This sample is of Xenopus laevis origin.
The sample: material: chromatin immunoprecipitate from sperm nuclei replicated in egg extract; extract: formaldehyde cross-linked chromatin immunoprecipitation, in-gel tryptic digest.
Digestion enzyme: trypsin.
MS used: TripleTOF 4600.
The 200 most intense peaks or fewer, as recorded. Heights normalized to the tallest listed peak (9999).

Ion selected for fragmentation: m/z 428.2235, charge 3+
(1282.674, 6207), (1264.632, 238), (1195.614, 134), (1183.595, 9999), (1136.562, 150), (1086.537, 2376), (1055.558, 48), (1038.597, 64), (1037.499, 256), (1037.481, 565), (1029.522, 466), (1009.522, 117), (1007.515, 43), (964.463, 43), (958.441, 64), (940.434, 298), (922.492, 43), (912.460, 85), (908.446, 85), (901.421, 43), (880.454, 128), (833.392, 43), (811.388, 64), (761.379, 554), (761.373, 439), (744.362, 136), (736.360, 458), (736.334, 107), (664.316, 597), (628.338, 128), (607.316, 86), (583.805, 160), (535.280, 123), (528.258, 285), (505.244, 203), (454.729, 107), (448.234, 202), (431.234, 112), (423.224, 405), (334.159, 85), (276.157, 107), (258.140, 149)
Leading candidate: VPGHRPTDFEK
ID confidence: 99%
Modifications: none
Formula: C57H87N17O17
Matched intensity: 54%
Fragment assignments:
276.157  y2
423.224  y3
736.360  y6
1029.522  y8
1086.537  y9
1183.595  y10
1007.515  b9
1136.562  b10
258.140  y2-H2O